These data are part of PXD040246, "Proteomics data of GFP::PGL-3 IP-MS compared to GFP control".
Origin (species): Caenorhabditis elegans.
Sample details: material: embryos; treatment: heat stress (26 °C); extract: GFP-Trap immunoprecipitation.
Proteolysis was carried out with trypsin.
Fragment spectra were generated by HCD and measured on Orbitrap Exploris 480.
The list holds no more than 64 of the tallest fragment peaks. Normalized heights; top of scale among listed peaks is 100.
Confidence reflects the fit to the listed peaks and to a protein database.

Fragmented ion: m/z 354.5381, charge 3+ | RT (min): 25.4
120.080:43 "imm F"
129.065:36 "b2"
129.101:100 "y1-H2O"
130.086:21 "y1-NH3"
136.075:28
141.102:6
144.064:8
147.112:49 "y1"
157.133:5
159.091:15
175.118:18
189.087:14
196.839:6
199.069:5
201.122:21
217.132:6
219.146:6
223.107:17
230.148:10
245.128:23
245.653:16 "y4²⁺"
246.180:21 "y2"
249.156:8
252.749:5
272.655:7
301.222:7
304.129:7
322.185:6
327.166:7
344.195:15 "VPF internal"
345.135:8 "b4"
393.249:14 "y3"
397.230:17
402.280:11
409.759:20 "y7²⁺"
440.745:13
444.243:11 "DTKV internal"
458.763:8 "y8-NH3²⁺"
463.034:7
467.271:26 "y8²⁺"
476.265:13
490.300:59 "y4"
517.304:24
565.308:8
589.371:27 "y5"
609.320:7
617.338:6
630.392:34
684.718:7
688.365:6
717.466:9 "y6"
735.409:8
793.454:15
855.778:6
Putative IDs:
1. GADTKVPFVK | very high
Calculated mass: 1060.5917 Da
Error: +0.7 ppm
Explained intensity: 54%
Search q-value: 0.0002
Protein match: DNA polymerase delta catalytic subunit (F10C2.4, P90829)
Location: 171-180
Protein's organism: Caenorhabditis elegans
Order not shown by the fragments: G1-A2